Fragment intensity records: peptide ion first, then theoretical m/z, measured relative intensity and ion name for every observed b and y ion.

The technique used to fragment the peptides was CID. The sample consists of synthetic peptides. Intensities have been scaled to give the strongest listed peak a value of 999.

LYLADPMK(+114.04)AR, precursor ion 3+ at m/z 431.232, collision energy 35
(175.119,30) <y(1)>
(244.651,10) <y(3) 2+>
(246.156,40) <y(2)>
(277.155,180) <b(2)>
(358.697,689) <y(5) 2+>
(390.239,40) <b(3)>
(416.211,100) <y(6) 2+>
(451.729,90) <y(7) 2+>
(461.276,20) <b(4)>
(488.294,140) <y(3)>
(508.271,999) <y(8) 2+>
(523.771,40) <b(8) 2+>
(559.289,20) <b(9) 2+>
(576.303,150) <b(5)>
(589.803,150) <y(9) 2+>
(619.334,20) <y(4)>
(673.356,30) <b(6)>
(716.387,60) <y(5)>
(831.414,20) <y(6)>

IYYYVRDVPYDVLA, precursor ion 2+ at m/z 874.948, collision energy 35
(440.218,20) <b(3)>
(487.243,20) <b(7) 2+>
(536.777,10) <b(8) 2+>
(573.811,20) <y(10) 2+>
(585.303,50) <b(9) 2+>
(666.835,50) <b(10) 2+>
(677.350,639) <y(6)>
(702.350,40) <b(5)>
(724.348,440) <b(11) 2+>
(736.875,10) <y(12) 2+>
(773.882,999) <b(12) 2+>
(776.419,50) <y(7)>
(818.406,40) <y(13) 2+>
(830.424,490) <b(13) 2+>
(858.451,80) <b(6)>
(973.478,80) <b(7)>
(1047.547,30) <y(9)>
(1072.546,909) <b(8)>
(1146.615,20) <y(10)>
(1169.599,10) <b(9)>
(1309.679,20) <y(11)>
(1332.662,30) <b(10)>
(1447.689,40) <b(11)>
(1546.758,70) <b(12)>

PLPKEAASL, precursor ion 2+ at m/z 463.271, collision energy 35
(211.144,290) <b(2)>
(219.134,30) <y(2)>
(358.203,60) <y(7) 2+>
(397.724,40) <b(8) 2+>
(636.372,10) <b(6)>
(707.409,50) <b(7)>
(715.398,999) <y(7)>
(794.441,30) <b(8)>
(828.483,10) <y(8)>

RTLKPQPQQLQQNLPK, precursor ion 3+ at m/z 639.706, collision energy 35
(244.166,282) <y(2)>
(258.156,26) <b(2)>
(298.698,26) <b(5) 2+>
(357.250,77) <y(3)>
(362.727,26) <b(6) 2+>
(371.240,128) <b(3)>
(411.253,51) <b(7) 2+>
(471.293,77) <y(4)>
(475.283,205) <b(8) 2+>
(484.780,26) <y(8) 2+>
(499.335,179) <b(4)>
(539.312,256) <b(9) 2+>
(548.809,77) <y(9) 2+>
(595.854,179) <b(10) 2+>
(596.388,256) <b(5)>
(597.336,512) <y(10) 2+>
(599.351,102) <y(5)>
(659.883,205) <b(11) 2+>
(661.365,51) <y(11) 2+>
(709.891,102) <y(12) 2+>
(723.912,77) <b(12) 2+>
(724.446,589) <b(6)>
(727.410,179) <y(6)>
(773.939,77) <y(13) 2+>
(780.934,410) <b(13) 2+>
(821.499,51) <b(7)>
(830.481,77) <y(14) 2+>
(837.476,999) <b(14) 2+>
(840.494,154) <y(7)>
(881.005,51) <y(15) 2+>
(949.558,51) <b(8)>
(968.552,179) <y(8)>
(1077.616,51) <b(9)>
(1096.611,26) <y(9)>
(1193.664,154) <y(10)>

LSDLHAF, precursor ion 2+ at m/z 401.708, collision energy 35
(166.086,150) <y(1)>
(201.123,400) <b(2)>
(237.123,50) <y(2)>
(319.169,100) <b(6) 2+>
(374.182,50) <y(3)>
(487.266,100) <y(4)>
(566.293,50) <b(5)>
(602.293,999) <y(5)>
(637.330,150) <b(6)>
(689.325,599) <y(6)>